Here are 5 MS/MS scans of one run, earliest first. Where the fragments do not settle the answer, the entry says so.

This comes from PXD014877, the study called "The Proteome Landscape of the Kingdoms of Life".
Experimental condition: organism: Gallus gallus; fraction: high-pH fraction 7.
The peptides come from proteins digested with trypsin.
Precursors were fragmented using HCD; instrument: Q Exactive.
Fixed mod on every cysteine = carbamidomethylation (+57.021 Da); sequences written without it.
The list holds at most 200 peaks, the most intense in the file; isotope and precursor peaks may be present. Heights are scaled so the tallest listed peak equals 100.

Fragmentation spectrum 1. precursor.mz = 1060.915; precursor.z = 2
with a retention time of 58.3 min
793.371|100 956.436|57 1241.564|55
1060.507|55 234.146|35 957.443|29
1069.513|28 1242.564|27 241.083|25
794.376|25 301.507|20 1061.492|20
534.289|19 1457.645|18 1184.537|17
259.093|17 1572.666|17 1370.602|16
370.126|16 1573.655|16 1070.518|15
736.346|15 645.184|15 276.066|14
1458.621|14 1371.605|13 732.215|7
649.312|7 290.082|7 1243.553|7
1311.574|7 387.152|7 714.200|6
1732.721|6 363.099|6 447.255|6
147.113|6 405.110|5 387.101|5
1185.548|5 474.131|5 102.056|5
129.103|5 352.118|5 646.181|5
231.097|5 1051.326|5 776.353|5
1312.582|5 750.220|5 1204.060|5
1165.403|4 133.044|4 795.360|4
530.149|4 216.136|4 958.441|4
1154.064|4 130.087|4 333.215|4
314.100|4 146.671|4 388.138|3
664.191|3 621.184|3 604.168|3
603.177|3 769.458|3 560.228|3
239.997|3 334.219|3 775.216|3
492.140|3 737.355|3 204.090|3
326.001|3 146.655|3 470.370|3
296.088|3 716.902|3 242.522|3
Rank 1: EEECDSEGDLYGSDSNVSK selected as M+1
How sure: 0.99
Modifications: only the fixed ones; From protein: Testis expressed 2 (TEX2, A0A8V1AJJ1); Neutral mass: 2119.815 Da (M+1 peak); Residues the ladder does not order: none
Annotated peaks: a1 (102.056), y1-H2O (129.103), y1-NH3 (130.087), C(cam) immonium (133.044), y1 (147.113), y2-H2O (216.136), a2 (231.097), y2 (234.146), b2-H2O (241.083), b2 (259.093), int CD (276.066), int EC (290.082), y3 (333.215), int CDS (363.099), b3-H2O (370.126), int ECD-H2O (387.101), b3 (388.138), int ECD (405.110), y4 (447.255), int ECDS (492.140), b4-H2O (530.149), y5 (534.289), b5-H2O (645.184), b5-H2O+i (646.181), y6 (649.312), b6-H2O (732.215), y7 (736.346), y7+i (737.355), b6 (750.220), y8-NH3 (776.353), y8 (793.371), y8+i (794.376), y9 (956.436), y9+i (957.443), y9+2i (958.441), b9 (1051.326), y10 (1069.513), y10+i (1070.518), y11 (1184.537), y11+i (1185.548), y12 (1241.564), y12+i (1242.564), y13 (1370.602), y13+i (1371.605), y14 (1457.645), y15 (1572.666), y16 (1732.721)

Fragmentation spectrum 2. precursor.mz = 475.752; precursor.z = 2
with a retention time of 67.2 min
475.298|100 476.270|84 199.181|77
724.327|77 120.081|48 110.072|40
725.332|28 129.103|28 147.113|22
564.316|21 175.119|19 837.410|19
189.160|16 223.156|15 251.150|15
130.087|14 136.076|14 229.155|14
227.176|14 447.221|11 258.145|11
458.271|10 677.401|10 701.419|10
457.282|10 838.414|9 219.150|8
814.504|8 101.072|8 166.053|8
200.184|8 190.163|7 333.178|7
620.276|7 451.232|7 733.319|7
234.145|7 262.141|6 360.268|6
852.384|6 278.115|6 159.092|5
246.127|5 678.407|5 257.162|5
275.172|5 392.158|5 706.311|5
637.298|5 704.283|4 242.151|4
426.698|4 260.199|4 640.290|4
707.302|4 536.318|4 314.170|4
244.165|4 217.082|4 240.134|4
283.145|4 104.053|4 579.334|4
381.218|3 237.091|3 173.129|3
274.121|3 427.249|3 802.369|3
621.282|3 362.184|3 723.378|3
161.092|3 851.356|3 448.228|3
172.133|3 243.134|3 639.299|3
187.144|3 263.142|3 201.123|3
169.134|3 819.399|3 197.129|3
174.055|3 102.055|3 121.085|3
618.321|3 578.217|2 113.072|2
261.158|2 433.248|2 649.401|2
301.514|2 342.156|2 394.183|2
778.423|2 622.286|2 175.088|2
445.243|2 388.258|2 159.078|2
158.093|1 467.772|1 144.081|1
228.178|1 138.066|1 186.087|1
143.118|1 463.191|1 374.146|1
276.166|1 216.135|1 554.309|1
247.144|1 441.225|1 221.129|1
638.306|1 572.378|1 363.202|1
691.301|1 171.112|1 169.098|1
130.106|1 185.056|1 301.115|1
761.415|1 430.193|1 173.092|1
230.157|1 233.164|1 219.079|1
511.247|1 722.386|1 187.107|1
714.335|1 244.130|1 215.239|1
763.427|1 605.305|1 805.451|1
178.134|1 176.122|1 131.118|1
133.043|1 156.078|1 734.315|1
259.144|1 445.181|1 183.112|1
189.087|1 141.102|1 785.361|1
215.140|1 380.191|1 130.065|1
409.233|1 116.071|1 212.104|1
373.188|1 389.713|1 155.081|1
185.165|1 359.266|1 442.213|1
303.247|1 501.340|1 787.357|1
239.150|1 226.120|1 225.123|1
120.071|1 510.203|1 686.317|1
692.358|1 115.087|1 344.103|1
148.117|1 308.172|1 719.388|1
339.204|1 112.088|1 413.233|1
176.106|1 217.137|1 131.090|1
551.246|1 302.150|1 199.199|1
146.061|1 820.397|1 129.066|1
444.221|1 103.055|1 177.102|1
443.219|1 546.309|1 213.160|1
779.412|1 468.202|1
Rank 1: IISW(+3.99)NADK
How sure: 0.90
Modifications: oxidation to kynurenine on W4; From protein: Coilin (COIL, A0A8V1APB5); Neutral mass: 949.489 Da; Residues the ladder does not order: none
Annotated peaks: y1-H2O (129.103), y1-NH3 (130.087), y1-H2O+i (130.106), y1-NH3+i (131.090), y1 (147.113), y1+i (148.117), W immonium (159.092), a2 (199.181), a2+i (200.184), b2 (227.176), b2+i (228.178), y2-H2O (244.130), y2 (262.141), y2+i (263.142), int NAD (301.115), y3 (333.178), int SW(+3.99)N-H2O (374.146), int SW(+3.99)N (392.158), y4-NH3 (430.193), y4 (447.221), y4+i (448.228), int SW(+3.99)NA (463.191), b5 (618.321), y5 (637.298), y5+i (638.306), y6-H2O (706.311), y6-NH3 (707.302), y6 (724.327), y6+i (725.332), b7-NH3 (787.357), y7-H2O (819.399), y7-H2O+i (820.397), y7 (837.410), y7+i (838.414)

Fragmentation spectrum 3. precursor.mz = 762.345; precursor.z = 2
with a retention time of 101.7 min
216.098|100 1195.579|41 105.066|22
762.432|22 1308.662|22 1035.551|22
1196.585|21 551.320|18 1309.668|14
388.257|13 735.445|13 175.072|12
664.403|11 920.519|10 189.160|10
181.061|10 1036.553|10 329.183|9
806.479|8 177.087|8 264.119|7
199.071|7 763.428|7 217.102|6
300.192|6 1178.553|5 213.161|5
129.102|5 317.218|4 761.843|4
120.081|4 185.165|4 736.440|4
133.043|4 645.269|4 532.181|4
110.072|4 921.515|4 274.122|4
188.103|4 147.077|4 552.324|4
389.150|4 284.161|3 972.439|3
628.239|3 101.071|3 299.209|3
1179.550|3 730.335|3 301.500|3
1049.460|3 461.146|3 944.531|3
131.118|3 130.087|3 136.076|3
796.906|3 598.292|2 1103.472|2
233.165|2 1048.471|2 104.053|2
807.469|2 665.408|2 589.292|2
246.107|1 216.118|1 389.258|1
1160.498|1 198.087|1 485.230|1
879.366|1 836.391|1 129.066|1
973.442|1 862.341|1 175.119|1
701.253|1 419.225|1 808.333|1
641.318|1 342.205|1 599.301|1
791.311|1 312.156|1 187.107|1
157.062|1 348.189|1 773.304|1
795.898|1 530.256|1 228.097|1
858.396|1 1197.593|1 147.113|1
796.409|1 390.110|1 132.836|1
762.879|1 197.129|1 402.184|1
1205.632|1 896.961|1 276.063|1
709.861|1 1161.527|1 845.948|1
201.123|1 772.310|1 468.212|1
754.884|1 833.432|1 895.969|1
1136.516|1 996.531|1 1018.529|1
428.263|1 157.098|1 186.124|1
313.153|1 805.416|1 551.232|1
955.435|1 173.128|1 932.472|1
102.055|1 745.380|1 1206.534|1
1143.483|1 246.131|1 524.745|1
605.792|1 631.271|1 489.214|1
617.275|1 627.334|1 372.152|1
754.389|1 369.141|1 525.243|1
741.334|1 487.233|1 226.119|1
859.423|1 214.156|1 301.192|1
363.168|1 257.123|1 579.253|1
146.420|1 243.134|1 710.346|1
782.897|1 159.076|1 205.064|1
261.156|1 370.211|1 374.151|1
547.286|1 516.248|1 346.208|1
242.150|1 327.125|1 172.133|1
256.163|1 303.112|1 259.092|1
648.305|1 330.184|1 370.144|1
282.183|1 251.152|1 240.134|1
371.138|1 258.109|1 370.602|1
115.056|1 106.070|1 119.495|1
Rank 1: VLEEQMQNMGVSSA selected as M+1
How sure: 0.85
Alternatives: anything else, 0.15
Modifications: none; Neutral mass: 1522.675 Da (M+1 peak); Residues the ladder does not order: V1-L2, E4-M6, S13-A14
Annotated peaks: Q immonium (101.071), E immonium (102.055), M immonium (104.053), y2-H2O (159.076), y2 (177.087), a2 (185.165), b2 (213.161), y3-H2O (246.107), y3 (264.119), b3 (342.205), b6 (730.335), precursor²⁺ (761.843), b7 (858.396), b8 (972.439), b8+i (973.442), b9 (1103.472), b10-NH3 (1143.483), b10 (1160.498)

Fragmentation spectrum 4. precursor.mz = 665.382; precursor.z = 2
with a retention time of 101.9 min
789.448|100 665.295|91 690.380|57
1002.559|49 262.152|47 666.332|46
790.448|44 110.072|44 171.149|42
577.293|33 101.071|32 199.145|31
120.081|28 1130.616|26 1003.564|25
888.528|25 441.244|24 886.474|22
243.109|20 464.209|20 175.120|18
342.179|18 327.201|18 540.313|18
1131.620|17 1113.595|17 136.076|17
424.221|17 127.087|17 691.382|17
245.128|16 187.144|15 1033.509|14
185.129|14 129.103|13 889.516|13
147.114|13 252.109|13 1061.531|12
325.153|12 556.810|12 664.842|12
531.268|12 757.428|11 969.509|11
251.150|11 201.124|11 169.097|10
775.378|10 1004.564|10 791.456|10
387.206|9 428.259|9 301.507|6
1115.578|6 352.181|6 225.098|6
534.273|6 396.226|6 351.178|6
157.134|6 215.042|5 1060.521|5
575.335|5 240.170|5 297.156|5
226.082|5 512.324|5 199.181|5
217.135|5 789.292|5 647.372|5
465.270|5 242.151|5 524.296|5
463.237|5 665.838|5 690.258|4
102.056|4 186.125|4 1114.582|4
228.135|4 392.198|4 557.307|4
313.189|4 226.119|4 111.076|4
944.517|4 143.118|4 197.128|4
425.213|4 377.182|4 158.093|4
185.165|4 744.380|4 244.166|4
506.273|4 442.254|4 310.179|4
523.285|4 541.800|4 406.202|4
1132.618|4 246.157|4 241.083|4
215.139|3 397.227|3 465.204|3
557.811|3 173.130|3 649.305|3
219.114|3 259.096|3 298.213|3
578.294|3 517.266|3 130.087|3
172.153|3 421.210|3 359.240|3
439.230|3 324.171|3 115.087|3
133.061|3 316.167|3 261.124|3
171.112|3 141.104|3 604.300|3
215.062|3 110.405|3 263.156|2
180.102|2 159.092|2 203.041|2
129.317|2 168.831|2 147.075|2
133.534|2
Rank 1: VVQNVVLLSDSR selected as M+1
How sure: 0.99
Modifications: none; From protein: Sorting nexin 11 (SNX11, A0A8V0ZD77); Neutral mass: 1328.749 Da (M+1 peak); Residues the ladder does not order: none
Annotated peaks: Q immonium (101.071), y1-NH3 (158.093), a2 (171.149), a2+i (172.153), int LS-CO (173.130), y1 (175.120), b2 (199.145), int LS (201.124), int VQ (228.135), int QN (243.109), y2-NH3 (245.128), y2 (262.152), y2+i (263.156), b3-NH3 (310.179), int NVV (313.189), b3 (327.201), int VQN (342.179), y3 (377.182), b4-NH3 (424.221), b4 (441.244), y4 (464.209), b5-NH3 (523.285), b5 (540.313), y10-H2O²⁺ (556.810), y10-H2O²⁺+i (557.307), y10-H2O²⁺+2i (557.811), y5 (577.293), y5+i (578.294), y6 (690.380), y6+i (691.382), y7 (789.448), y7+i (790.448), y7+2i (791.456), y8 (888.528), y9 (1002.559), y9+i (1003.564), y9+2i (1004.564), y10-NH3 (1113.595), y10 (1130.616), y10+i (1131.620), y10+2i (1132.618)

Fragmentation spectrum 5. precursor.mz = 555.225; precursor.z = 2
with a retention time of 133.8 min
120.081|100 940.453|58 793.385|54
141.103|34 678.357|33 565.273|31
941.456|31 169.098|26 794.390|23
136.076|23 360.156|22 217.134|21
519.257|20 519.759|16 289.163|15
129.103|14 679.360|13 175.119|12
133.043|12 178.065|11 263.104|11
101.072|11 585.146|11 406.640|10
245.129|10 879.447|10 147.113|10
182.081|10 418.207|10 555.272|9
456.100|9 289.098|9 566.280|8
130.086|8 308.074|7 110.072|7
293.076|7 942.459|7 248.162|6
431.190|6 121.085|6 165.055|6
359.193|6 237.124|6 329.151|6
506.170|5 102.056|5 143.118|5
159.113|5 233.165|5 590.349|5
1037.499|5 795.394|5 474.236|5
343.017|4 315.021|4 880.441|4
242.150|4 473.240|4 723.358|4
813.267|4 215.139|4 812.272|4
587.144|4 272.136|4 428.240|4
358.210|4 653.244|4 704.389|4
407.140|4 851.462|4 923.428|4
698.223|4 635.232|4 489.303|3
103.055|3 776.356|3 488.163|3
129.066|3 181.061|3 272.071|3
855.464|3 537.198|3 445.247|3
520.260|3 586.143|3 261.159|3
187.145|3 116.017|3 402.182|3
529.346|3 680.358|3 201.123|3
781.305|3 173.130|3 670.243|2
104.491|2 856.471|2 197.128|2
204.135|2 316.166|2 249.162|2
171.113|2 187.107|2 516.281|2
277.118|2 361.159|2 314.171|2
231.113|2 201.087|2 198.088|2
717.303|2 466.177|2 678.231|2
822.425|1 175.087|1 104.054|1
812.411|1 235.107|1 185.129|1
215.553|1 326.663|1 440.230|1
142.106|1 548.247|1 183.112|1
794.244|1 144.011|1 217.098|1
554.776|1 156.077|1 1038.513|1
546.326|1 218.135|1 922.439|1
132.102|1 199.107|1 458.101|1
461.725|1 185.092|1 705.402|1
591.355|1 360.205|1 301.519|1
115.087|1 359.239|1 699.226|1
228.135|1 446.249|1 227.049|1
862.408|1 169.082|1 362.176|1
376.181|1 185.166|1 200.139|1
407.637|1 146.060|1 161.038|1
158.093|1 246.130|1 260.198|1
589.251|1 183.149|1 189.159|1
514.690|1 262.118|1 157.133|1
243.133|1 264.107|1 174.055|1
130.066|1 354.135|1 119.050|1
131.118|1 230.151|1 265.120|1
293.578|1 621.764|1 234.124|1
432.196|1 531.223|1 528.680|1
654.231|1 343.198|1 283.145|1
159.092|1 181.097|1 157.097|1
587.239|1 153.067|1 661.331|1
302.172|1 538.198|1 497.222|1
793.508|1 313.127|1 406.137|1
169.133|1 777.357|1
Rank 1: CM(+15.99)PTFQFY
How sure: 0.65
Alternatives: anything else, 0.35
Neutral mass: 1108.435 Da
Annotated peaks: Q immonium (101.072), M immonium (104.054), F immonium (120.081), F immonium+i (121.085), a1 (133.043), Y immonium (136.076), y1 (182.081), b2 (308.074), y2 (329.151), int PTFQ (474.236), b4-H2O (488.163), b4 (506.170), b5-H2O (635.232), b5 (653.244), b6-CH4SO (717.303), b6 (781.305)